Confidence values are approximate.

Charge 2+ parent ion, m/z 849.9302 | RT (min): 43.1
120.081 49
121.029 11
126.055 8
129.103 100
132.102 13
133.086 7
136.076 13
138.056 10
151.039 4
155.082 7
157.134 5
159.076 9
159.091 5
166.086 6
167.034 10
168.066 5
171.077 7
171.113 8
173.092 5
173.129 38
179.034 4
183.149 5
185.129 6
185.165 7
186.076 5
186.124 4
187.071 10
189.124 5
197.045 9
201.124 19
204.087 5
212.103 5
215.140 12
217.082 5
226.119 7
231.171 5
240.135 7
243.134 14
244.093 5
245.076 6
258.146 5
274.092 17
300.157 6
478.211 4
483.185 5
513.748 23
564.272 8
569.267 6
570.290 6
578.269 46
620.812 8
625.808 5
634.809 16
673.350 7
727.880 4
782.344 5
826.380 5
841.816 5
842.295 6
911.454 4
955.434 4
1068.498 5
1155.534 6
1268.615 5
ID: SLGTKADTHDEILEGL, probability 99%
Bond coverage: 9 of 15
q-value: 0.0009
Order not shown by the fragments: S1-L2, T4-D7, T8-H9, L13-E14
Ion assignments: 578.27 = b11^2; 173.13 = a2; 513.75 = b10^2; 201.12 = b2; 634.81 = b12^2; 132.10 = y1; 171.11 = y2-H2O; 240.14 = b3-H2O; 673.35 = b7; 1155.53 = b11; 300.16 = y3-H2O; 569.27 = b11-H2O^2; 258.15 = b3; 483.19 = int THDE; 625.81 = b12-H2O^2; 1268.62 = b12; 189.12 = y2; 911.45 = b9

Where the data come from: The sample is from Homo sapiens. Sample details: material: urine; method: CE-MS/MS, Orbitrap Velos, positive mode, HCD. Digestion: none; peptides measured without protease treatment.